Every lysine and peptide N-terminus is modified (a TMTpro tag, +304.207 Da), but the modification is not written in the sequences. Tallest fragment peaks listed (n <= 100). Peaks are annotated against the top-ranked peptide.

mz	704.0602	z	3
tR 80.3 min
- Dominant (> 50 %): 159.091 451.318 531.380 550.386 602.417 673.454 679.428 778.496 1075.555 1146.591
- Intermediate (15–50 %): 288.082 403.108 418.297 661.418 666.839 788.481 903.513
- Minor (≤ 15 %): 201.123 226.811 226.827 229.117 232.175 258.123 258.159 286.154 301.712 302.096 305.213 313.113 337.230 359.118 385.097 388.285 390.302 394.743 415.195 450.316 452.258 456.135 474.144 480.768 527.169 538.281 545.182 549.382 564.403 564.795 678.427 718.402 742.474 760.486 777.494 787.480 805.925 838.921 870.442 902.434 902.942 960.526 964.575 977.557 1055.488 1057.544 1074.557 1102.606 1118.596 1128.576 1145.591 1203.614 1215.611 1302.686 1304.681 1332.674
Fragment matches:
451.318 → y1 +K
550.386 → y2 +V
679.428 → y3 +E
778.496 → y4 +V
964.575 → y5 +W
418.297 → b1 +I
531.380 → b2 +I
602.417 → b3 +A
673.454 → b4 +A
788.481 → b5 +D
903.513 → b6 +N(+0.98)
960.526 → b7 +G
1075.555 → b8 +D
1146.591 → b9 +A
1332.674 → b10 +W
661.418 → y3-H2O
760.486 → y4-H2O
1304.681 → y9-H2O
1057.544 → b8-H2O
1128.576 → b9-H2O
390.302 → a1
1118.596 → a9
201.123 → VE-CO internal
229.117 → VE internal
258.123 → AW internal
258.159 → WV-CO internal
286.154 → WV internal
288.082 → DN(+0.98)G internal
302.096 → ADN(+0.98) internal
359.118 → ADN(+0.98)G internal
403.108 → DN(+0.98)GD internal
415.195 → WVE internal
159.091 → imm(W)
305.213 → cleaved tag
Suggested sequence: IIAADN(+0.98)GDAWVEVK (prob. 0.99)
Matched intensity: 86%; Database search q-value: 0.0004

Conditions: enzyme=trypsin. The measurements were made on Orbitrap Fusion Lumos.